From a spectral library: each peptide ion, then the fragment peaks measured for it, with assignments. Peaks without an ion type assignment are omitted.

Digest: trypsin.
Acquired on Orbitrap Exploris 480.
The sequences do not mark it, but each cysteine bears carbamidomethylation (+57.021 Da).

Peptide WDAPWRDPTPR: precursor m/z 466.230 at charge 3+
112.09: 39 "imm. R-NH3"
158.09: 17 "y1-NH3"
159.09: 681 "imm. W"
175.12: 99 "y1"
255.14: 148 "y2-NH3"
272.17: 78 "y2"
274.12: 15 "a2"
302.11: 61 "b2"
371.20: 26 "y6^2"
373.22: 16 "y3"
452.26: 140 "y4-H2O"
455.23: 16 "y7-H2O^2"
455.70: 15 "b7-NH3^2"
460.56: 67 "precursor-NH3^3"
464.24: 40 "y7^2"
470.27: 999 "y4"
504.25: 93 "y8-NH3^2"
512.77: 215 "y8^2"
539.78: 18 "y9-NH3^2"
548.29: 356 "y9^2"
555.26: 137 "int PWRD"
585.30: 30 "y5"
596.80: 21 "y10-H2O^2"
597.30: 28 "y10-NH3^2"
605.80: 343 "y10^2"
753.36: 23 "int PWRDPT"
910.45: 38 "y7-NH3"
1007.50: 21 "y8-NH3"
Confidence: secure

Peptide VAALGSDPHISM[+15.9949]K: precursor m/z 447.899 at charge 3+
110.07: 711 "imm. H"
129.10: 929 "y1-H2O"
130.09: 174 "y1-NH3"
143.12: 917 "a2"
147.11: 427 "y1"
171.11: 999 "b2"
230.15: 180 "y2-CH4SO"
242.15: 433 "b3"
316.16: 161 "y5^2"
332.69: 124 "y6-CH4SO^2"
348.20: 105 "int PHI"
364.69: 719 "y6^2"
381.18: 188 "y3"
631.32: 185 "y5"
693.35: 150 "b8-H2O"
728.37: 654 "y6"
987.45: 289 "y9"
Confidence: secure

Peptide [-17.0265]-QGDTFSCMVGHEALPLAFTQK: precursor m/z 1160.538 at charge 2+
101.07: 258 "imm. Q"
102.06: 164 "imm. E"
110.07: 273 "imm. H"
120.08: 664 "imm. F"
129.10: 999 "y1-H2O"
130.09: 106 "y1-NH3"
133.04: 137 "imm. C(cam)"
147.11: 254 "y1"
257.16: 134 "y2-H2O"
258.14: 255 "y2-NH3"
275.17: 179 "y2"
282.18: 120 "int ALP"
376.22: 302 "y3"
385.13: 127 "b4"
504.21: 115 "a5"
514.19: 189 "b5-H2O"
523.29: 249 "y4"
532.21: 280 "b5"
594.32: 242 "y5"
619.23: 147 "b6"
761.25: 105 "b7-H2O"
804.46: 769 "y7"
917.53: 170 "y8"
959.47: 141 "y17-H2O^2"
968.47: 121 "y17^2"
1117.60: 181 "y10"
1254.67: 140 "y11"
1311.70: 329 "y12"
1332.51: 170 "b12"
1403.54: 282 "b13"
1410.76: 195 "y13"
1516.60: 560 "b14"
1726.74: 120 "b16"
Confidence: secure

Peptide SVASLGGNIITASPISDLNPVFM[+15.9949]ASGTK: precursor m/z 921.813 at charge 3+
120.08: 322 "imm. F"
129.10: 185 "y1-H2O"
147.11: 106 "y1"
159.11: 380 "a2"
169.13: 165 "int PV-CO"
183.15: 271 "int PI-CO"
187.11: 402 "b2"
197.13: 98 "int PV"
201.12: 103 "int SL"
211.14: 165 "int PI"
215.14: 58 "int IT"
228.13: 113 "int NI"
258.14: 154 "b3"
280.17: 65 "int SPI-H2O"
298.18: 135 "int SPI"
305.18: 91 "y3"
327.17: 193 "b4-H2O"
342.18: 117 "int LGGN"
345.18: 124 "b4"
369.22: 68 "int ASPI"
392.21: 108 "y4"
413.20: 309 "int PISD"
440.25: 104 "b5-H2O"
463.25: 121 "y5"
477.24: 255 "y9^2"
497.27: 67 "b6-H2O"
546.29: 85 "y6-CH4SO"
610.28: 137 "y6"
640.33: 137 "int PISDLN"
668.34: 63 "b8-H2O"
686.35: 101 "b8"
693.36: 170 "y7-CH4SO"
757.35: 349 "y7"
781.42: 105 "b9-H2O"
792.42: 76 "y8-CH4SO"
796.90: 74 "y15^2"
799.43: 243 "b9"
856.42: 108 "y8"
889.47: 563 "y9-CH4SO"
894.50: 98 "b10-H2O"
912.52: 105 "b10"
953.47: 999 "y9"
995.54: 69 "b11-H2O"
1003.52: 232 "y10-CH4SO"
1066.58: 75 "b12-H2O"
1067.52: 375 "y10"
1153.62: 138 "b13-H2O"
1171.62: 80 "b13"
1172.63: 106 "b13 13C"
1180.60: 77 "y11"
1295.64: 86 "y12"
1382.67: 151 "y13"
1592.80: 106 "y15"
Confidence: secure

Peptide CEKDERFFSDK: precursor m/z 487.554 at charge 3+
101.11: 36 "imm. K"
102.05: 63 "imm. E"
120.08: 195 "imm. F"
129.10: 999 "y1-H2O"
130.09: 496 "y1-NH3"
133.04: 236 "a1"
147.11: 465 "y1"
244.13: 167 "y2-H2O"
262.09: 233 "a2"
262.14: 70 "y2"
272.07: 30 "b2-H2O"
290.08: 105 "b2"
349.17: 82 "y3"
401.16: 55 "b6-NH3^2"
409.68: 36 "b6^2"
455.72: 70 "y7-H2O^2"
464.73: 404 "y7^2"
481.55: 46 "precursor-H2O^3"
481.88: 106 "precursor-NH3^3"
496.24: 29 "y4"
513.24: 43 "y8-H2O^2"
513.73: 29 "y8-NH3^2"
515.19: 23 "b4-H2O"
516.18: 69 "b4-NH3"
522.24: 105 "y8^2"
533.20: 171 "b4"
548.23: 25 "b8-NH3^2"
556.74: 34 "b8^2"
577.28: 30 "y9-H2O^2"
580.29: 39 "int ERFF"
586.29: 113 "y9^2"
591.25: 24 "b9-H2O^2"
600.26: 23 "b9^2"
641.81: 33 "y10-H2O^2"
642.31: 35 "y10-H2O^2 13C"
648.76: 40 "b10-H2O^2"
649.26: 60 "b10-NH3^2"
650.81: 57 "y10^2"
657.77: 106 "b10^2"
928.46: 34 "y7"
1025.47: 109 "y8-H2O"
1043.48: 65 "y8"
Confidence: secure

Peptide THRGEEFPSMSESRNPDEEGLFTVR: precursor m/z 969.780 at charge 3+
110.07: 53 "imm. H"
112.09: 58 "imm. R-NH3"
120.08: 100 "imm. F"
175.12: 401 "y1"
239.11: 134 "b2"
395.22: 103 "b3"
431.14: 59 "int DEEG"
521.24: 59 "b9^2"
581.28: 65 "b5"
692.42: 166 "y6"
710.32: 147 "b6"
760.38: 319 "y13^2"
760.88: 405 "y13^2 13C"
807.85: 53 "b14-NH3^2"
816.36: 110 "b14^2"
816.86: 122 "b14^2 13C"
821.46: 82 "y7"
840.36: 96 "b7-NH3"
873.39: 97 "b15^2"
873.89: 132 "b15^2 13C"
925.42: 98 "y16-NH3^2"
936.43: 90 "b8-H2O"
950.48: 361 "y8"
954.44: 76 "b8"
964.12: 474 "precursor-NH3^3"
964.45: 999 "precursor-NH3^3 13C"
979.43: 215 "b17^2"
1025.97: 55 "y18^2"
1026.48: 120 "y18^2 13C"
1136.99: 52 "b20^2"
1162.58: 213 "y10"
1163.58: 236 "y10 13C"
1193.52: 69 "b21^2"
1194.02: 184 "b21^2 13C"
1257.07: 53 "y22^2"
1258.55: 143 "b22-NH3^2"
1259.58: 71 "y11-NH3"
1276.60: 81 "y11"
1277.61: 86 "y11 13C"
1309.08: 96 "b23-NH3^2"
1388.61: 93 "b12"
Confidence: secure